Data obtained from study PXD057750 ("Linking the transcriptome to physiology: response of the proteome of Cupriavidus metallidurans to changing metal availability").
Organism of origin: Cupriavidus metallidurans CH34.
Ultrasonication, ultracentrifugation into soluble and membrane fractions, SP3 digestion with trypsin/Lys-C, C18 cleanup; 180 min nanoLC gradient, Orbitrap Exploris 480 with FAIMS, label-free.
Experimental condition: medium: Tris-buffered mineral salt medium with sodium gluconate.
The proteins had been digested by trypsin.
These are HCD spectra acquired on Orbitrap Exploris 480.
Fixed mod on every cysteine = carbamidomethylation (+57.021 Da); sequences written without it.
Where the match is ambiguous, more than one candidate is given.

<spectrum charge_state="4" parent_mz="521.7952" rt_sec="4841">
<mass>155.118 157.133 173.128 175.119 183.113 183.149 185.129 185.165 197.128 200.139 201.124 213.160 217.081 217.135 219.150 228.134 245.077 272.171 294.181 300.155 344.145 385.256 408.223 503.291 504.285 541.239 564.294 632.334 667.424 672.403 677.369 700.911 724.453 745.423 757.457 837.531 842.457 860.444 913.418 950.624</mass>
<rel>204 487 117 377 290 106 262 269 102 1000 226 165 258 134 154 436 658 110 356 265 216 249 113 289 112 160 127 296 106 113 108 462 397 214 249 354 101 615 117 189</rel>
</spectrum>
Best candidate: NIDEVIGQQHLLGPGKPLR
P(correct): 99%
Calculated monoisotopic mass: 2083.1538 Da; Intensity explained: 39%; Protein: Replication-associated recombination protein A (ycaJ, Q1LQJ6); Order taken from the database: N1-I2, D3-V5, Q8-H10, P14-K16, P17-L18
Explained peaks: 175.119 (y1), 385.256 (y3), 667.424 (y6), 724.453 (y7), 837.531 (y8), 950.624 (y9), 672.403 (y12^2+), 700.911 (y13^2+), 757.457 (y14^2+), 228.134 (b2), 200.139 (a2), 344.145 (int(DEV))